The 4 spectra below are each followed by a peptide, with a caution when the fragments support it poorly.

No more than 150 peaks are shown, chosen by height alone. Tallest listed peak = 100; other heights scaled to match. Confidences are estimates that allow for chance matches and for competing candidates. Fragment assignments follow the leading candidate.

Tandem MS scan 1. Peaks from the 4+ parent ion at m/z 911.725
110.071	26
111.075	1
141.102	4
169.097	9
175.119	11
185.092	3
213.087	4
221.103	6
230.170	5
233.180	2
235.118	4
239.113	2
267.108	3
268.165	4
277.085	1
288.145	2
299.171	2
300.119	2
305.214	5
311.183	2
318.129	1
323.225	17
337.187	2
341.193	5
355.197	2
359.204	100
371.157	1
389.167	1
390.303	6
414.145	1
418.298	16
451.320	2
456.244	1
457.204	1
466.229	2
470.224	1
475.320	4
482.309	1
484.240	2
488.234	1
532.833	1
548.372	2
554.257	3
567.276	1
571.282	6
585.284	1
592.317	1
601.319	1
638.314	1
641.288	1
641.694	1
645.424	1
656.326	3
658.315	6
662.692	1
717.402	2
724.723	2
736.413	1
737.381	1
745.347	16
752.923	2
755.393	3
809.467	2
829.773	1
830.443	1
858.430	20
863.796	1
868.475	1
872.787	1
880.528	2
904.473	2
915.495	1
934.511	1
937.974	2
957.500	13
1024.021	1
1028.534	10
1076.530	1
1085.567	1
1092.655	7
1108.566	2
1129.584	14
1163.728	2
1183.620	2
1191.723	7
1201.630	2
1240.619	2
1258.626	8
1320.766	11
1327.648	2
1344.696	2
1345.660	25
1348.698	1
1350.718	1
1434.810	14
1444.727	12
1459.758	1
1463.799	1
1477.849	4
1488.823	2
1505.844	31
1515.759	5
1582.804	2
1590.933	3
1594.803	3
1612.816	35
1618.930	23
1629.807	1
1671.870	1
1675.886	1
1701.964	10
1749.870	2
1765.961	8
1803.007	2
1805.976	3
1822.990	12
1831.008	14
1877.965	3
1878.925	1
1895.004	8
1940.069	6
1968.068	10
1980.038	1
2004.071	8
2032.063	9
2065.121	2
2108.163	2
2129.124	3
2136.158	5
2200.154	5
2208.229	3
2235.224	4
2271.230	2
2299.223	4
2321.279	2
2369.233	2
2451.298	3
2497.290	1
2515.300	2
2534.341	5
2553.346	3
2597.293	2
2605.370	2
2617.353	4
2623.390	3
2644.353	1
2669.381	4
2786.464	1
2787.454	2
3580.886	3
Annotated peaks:
175.119 → y1 +R
359.204 → y3 +PS
571.282 → y5 +PD
658.315 → y6 +S
745.347 → y7 +S
858.430 → y8 +I
957.500 → y9 +V
1028.534 → y10 +A
1129.584 → y11 +T
1258.626 → y12 +E
1345.660 → y13 +S
1444.727 → y14 +V
1515.759 → y15 +A
1612.816 → y16 +P
1749.870 → y17 +H
1878.925 → y18 +E
341.193 → y3-H2O
457.204 → y4-NH3
554.257 → y5-NH3
641.288 → y6-NH3
1240.619 → y12-H2O
1327.648 → y13-H2O
1594.803 → y16-H2O
2597.293 → b21-H2O
141.102 → PA-CO internal
169.097 → PA internal
185.092 → PS internal
213.087 → PD internal
235.118 → HP internal
239.113 → EH-CO internal
267.108 → EH internal
268.165 → IGP internal
299.171 → NAL internal
300.119 → SPD internal
318.129 → SET internal
355.197 → IGPS internal
371.157 → GPSE internal
389.167 → SETA internal
484.240 → PAVSE internal
585.284 → PAVSET internal
110.071 → imm H
305.214 → whole tag
111.075 → imm H 13C
Possible sequences: {"[TMTpro]-YRIGPSEVENALMEHPAVSETAVISSPDPSR at M+1": 0.85, "[TMTpro]-YRIGPSEVEN[Deamidated]ALMEHPAVSETAVISSPDPSR": 0.05}

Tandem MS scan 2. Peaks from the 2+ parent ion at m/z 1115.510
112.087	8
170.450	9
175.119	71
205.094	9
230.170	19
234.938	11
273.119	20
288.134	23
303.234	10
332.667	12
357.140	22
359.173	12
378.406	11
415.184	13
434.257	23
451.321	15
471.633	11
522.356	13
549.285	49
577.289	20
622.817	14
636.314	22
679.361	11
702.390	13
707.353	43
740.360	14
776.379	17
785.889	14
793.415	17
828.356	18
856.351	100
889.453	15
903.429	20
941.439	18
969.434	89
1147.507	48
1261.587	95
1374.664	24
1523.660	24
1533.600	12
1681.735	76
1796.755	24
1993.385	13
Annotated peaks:
175.119 → y1 +R
577.289 → y5
740.360 → y6 +Y
903.429 → y7 +Y
1261.587 → y10 +PW[+3.9949]A
1374.664 → y11 +I
1523.660 → y12 +C[+45.9877]
1681.735 → y14 +SA
1796.755 → y15 +D
434.257 → b1 +[+304.2071]-E
549.285 → b2 +D
636.314 → b3 +S
707.353 → b4 +A
856.351 → b5 +C[+45.9877]
969.434 → b6 +I
273.119 → y2-NH3
1147.507 → y9-NH3
679.361 → a4
828.356 → a5
941.439 → a6
288.134 → PW[+3.9949] internal
359.173 → PW[+3.9949]A internal
112.087 → imm R-NH3
Possible sequences: {"[+304.2071]-EDSAC[+45.9877]IPW[+3.9949]AYYSTVDR": 0.40}

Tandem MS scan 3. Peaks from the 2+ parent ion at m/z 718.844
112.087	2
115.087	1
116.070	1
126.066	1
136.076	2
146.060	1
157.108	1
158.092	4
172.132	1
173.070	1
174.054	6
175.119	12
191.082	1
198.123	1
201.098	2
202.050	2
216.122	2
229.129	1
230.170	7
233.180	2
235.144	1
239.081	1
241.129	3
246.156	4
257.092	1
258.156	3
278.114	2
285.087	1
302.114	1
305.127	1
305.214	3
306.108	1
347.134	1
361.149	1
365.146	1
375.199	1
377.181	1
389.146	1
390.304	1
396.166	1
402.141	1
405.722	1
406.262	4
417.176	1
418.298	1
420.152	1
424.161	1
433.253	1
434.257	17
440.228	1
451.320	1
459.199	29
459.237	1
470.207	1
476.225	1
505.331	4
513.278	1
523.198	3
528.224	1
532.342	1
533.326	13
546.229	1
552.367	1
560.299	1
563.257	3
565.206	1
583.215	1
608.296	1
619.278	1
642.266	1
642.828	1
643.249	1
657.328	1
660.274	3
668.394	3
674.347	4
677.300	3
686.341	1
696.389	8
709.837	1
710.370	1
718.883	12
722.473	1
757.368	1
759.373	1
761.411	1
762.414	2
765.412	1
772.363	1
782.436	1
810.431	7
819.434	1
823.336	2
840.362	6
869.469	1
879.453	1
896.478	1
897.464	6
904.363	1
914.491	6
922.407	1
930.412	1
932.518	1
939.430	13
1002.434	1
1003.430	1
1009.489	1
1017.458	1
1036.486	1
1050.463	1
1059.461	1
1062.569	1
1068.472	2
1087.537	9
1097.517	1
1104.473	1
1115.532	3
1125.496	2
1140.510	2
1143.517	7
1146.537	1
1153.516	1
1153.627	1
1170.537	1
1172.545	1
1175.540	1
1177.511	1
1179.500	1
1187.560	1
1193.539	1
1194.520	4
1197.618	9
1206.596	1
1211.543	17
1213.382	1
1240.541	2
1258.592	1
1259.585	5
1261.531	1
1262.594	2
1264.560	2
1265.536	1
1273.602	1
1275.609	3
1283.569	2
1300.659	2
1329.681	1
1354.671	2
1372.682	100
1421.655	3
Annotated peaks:
175.119 → y1 +R
904.363 → y6
1003.430 → y7 +V
434.257 → b1 +[TMTpro]-E
533.326 → b2 +V
696.389 → b3 +Y
810.431 → b4 +N
897.464 → b5 +S
1115.532 → b6 +W[Dioxidation]
157.108 → y1-H2O
158.092 → y1-NH3
258.156 → y2-CH4SO
305.127 → y2-NH3
476.225 → y3-CH4SO
523.198 → y3-NH3
563.257 → y4-CH4SO
677.300 → y5-CH4SO
840.362 → y6-CH4SO
939.430 → y7-CH4SO
879.453 → b5-H2O
1097.517 → b6-H2O
406.262 → a1
505.331 → a2
668.394 → a3
782.436 → a4
869.469 → a5
1087.537 → a6
709.837 → p-H2O²⁺
347.134 → YNS-H2O internal
365.146 → YNS internal
377.181 → VYN internal
402.141 → NSW[Dioxidation]-H2O internal
420.152 → NSW[Dioxidation] internal
583.215 → YNSW[Dioxidation] internal
112.087 → imm R-NH3
136.076 → imm Y
305.214 → whole tag
Possible sequences: {"[TMTpro]-EVYNSW[Dioxidation]M[Oxidation]R": 0.90}

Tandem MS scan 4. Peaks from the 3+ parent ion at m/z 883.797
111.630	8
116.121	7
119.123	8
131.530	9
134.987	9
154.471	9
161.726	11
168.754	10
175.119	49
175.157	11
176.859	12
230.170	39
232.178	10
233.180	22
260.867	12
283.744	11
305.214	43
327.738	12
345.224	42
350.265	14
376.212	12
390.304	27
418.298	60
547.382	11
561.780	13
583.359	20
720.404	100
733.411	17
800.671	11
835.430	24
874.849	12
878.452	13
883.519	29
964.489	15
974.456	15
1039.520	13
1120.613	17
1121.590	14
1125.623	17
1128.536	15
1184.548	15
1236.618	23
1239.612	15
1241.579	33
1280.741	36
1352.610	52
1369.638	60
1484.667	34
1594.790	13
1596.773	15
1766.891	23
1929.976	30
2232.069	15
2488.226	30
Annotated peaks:
175.119 → y1 +R
345.224 → y3 +GL
720.404 → y6 +FVE
835.430 → y7 +D
1184.548 → y10 +GYE
1241.579 → y11 +G
1369.638 → y12 +Q
1484.667 → y13 +D
2232.069 → y17
418.298 → b1 +[TMTpro]-I
733.411 → b4 +SNN
583.359 → b5²⁺ +K[TMTpro]
1280.741 → b6 +D
1929.976 → b12
1352.610 → y12-NH3
390.304 → a1
305.214 → whole tag
Possible sequences: {"[TMTpro]-ISNNK[TMTpro]DQGGYEDFVEGLR": 0.99}

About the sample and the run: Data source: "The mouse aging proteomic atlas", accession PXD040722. Biological source: Mus musculus. Cleaved with trypsin. The instrument was Orbitrap Fusion Lumos.